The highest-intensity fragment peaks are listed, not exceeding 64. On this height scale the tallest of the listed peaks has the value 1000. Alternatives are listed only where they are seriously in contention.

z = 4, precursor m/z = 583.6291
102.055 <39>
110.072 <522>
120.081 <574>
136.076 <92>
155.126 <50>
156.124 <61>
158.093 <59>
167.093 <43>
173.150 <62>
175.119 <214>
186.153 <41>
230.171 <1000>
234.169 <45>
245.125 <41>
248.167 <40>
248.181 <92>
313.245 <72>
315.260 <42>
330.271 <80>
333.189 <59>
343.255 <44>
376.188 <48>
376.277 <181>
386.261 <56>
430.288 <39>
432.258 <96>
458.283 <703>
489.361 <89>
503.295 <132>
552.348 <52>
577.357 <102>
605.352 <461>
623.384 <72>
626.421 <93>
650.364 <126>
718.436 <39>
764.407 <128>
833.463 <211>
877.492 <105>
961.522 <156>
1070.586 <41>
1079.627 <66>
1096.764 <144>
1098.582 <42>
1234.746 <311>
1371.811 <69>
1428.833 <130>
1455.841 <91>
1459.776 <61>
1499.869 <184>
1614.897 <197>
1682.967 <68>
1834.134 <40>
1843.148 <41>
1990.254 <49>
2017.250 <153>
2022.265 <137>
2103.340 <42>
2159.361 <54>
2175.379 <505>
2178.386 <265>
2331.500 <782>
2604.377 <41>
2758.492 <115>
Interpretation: (+229.16)-ISK(+229.16)LYGDLK(+229.16)HLK(+229.16) [90%]
Error: +0.5 ppm; Cleavages seen: 6 of 11; From protein: Succinate dehydrogenase [ubiquinone] flavoprotein subunit, mitochondrial (SDHA, P31040)
What each peak is: immonium H at 110.072, immonium Y at 136.076, whole tag at 230.171, a1 at 315.260, b1 at 343.255, y1 at 376.277, b2 at 430.288, y2 at 489.361, b6-NH3++ at 552.348, y3 at 626.421, y5 at 1096.764, b10 at 1843.148, precursor at 2331.500

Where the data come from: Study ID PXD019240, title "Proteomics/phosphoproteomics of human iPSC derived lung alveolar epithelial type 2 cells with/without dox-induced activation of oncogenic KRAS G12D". Species sampled: Homo sapiens. Proteolysis: trypsin. Recorded on Q Exactive HF-X. Charge deconvolution was applied to those fragments whose charge was readable.